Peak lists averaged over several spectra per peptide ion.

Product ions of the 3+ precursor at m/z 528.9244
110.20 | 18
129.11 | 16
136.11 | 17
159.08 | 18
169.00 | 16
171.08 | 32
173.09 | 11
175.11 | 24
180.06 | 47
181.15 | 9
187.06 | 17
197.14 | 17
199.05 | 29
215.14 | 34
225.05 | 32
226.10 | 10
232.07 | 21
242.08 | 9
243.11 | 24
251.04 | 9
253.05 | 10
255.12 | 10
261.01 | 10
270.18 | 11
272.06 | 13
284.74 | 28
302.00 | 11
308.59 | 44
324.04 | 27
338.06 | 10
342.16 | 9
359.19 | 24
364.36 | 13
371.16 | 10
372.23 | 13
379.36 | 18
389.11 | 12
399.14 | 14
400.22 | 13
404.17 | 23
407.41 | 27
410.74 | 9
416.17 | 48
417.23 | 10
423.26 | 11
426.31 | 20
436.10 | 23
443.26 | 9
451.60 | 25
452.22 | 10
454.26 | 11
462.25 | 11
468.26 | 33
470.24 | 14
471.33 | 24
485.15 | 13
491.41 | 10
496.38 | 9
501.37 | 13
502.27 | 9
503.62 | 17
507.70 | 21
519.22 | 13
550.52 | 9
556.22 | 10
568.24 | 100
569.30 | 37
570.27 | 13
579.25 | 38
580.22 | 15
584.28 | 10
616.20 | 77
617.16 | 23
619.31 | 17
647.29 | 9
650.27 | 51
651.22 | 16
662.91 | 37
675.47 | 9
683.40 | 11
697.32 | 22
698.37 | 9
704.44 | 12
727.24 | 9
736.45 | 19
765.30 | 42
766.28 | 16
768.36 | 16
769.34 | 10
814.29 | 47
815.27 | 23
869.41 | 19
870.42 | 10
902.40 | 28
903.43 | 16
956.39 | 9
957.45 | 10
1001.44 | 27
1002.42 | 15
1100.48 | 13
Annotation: y1 +R = 175.11; y3 +PS = 359.19; y3(2+) = 180.06; y4 +G = 416.17; y5 +Y = 579.25; y6 +A = 650.27; y7 +D = 765.30; y8 +H = 902.40; y8(2+) = 451.60; y9 +V = 1001.44; y9(2+) = 501.37; y10 +V = 1100.48; y11(2+) +H = 619.31; y12(2+) +S = 662.91; y13(2+) +M[Oxidation] = 736.45; b2 +LM[Oxidation] = 261.01; b4 +SH = 485.15; b5 +V = 584.28; b6 +V = 683.40; b7(2+) +H = 410.74; b8(2+) +D = 468.26; b9(2+) +A = 503.62; y4-17 = 399.14; b2-18 or b4(2+) = 243.11; y3-17 or b6(2+) = 342.16; imm. Y = 136.11; y4 13C = 417.23; y5 13C = 580.22; y6 13C = 651.22; y7 13C = 766.28; y8 13C = 903.43; y9 13C = 1002.42
Possible identities:
  LM[Oxidation]SHVVHDAYGPSR (99%)
PTMs: oxidation on M2; Elemental formula: C68H105N21O21S

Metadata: The sample material stems from Zea mays. How were the ions fragmented? By HCD. Fragment tolerance: 0.5 m/z.